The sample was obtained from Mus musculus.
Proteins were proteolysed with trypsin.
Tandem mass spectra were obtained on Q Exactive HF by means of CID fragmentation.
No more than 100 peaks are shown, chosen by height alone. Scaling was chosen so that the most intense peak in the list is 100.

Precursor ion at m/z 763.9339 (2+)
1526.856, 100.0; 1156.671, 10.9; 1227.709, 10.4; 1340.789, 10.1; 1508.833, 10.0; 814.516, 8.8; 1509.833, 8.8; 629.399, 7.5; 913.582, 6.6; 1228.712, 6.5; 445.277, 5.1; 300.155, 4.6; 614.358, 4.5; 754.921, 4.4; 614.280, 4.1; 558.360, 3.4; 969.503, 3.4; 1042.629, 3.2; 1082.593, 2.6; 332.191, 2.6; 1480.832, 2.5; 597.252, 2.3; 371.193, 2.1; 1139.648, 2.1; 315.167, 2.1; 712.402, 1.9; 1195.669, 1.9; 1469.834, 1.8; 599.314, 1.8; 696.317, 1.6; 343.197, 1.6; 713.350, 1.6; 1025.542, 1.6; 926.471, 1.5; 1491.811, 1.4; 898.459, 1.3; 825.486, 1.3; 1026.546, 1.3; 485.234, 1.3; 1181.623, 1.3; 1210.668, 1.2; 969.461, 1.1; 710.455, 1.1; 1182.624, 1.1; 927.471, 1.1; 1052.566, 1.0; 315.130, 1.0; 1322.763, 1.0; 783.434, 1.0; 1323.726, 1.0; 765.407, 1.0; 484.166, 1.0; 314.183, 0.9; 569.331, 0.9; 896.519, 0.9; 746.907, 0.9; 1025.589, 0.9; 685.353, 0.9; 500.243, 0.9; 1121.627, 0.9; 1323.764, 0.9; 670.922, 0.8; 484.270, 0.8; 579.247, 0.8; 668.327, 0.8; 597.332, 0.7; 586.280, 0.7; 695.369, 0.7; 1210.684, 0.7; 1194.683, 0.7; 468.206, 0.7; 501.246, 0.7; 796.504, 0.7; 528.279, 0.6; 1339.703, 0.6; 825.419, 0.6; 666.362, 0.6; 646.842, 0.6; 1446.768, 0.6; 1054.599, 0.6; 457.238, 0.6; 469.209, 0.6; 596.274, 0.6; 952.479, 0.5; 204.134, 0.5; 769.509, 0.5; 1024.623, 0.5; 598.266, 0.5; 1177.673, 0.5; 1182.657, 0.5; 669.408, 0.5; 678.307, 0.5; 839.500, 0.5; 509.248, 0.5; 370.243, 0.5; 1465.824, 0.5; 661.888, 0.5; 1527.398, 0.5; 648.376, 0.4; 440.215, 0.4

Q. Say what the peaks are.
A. 204.13 y2, 332.19 y3, 445.28 y4, 558.36 y5, 629.40 y6, 814.52 y7, 913.58 y8, 1042.63 y9, 1156.67 y10, 1227.71 y11, 614.36 y11(2+), 1340.79 y12, 1469.83 y13, 300.16 b3, 371.19 b4, 485.23 b5, 614.28 b6, 713.35 b7, 898.46 b8, 969.50 b9, 1082.59 b10, 1195.67 b11, 1323.73 b12, 314.18 y3-H2O, 315.17 y3-NH3, 1024.62 y9-H2O, 1139.65 y10-NH3, 1210.68 y11-NH3, 661.89 y12-H2O(2+), 468.21 b5-NH3, 596.27 b6-H2O, 597.25 b6-NH3, 696.32 b7-NH3, 952.48 b9-NH3, 343.20 a4, 457.24 a5, 586.28 a6, 685.35 a7, 754.92 precursor-H2O(2+), 1526.86 precursor, 315.13 int. ANE, 370.24 int. K[Carbamidomethyl]AL, 528.28 int. NEVK[Carbamidomethyl], 1228.71 y11 M+1

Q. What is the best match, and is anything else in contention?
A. GELANEVK[Carbamidomethyl]ALLQGK, 90%

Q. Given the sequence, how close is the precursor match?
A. Expected m/z 763.9305; deviation +4.5 ppm.

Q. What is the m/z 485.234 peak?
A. m/z 485.234 corresponds to b5, i.e. the first 5 residues (GELAN), charge 1+.

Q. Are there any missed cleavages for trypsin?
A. No missed cleavages.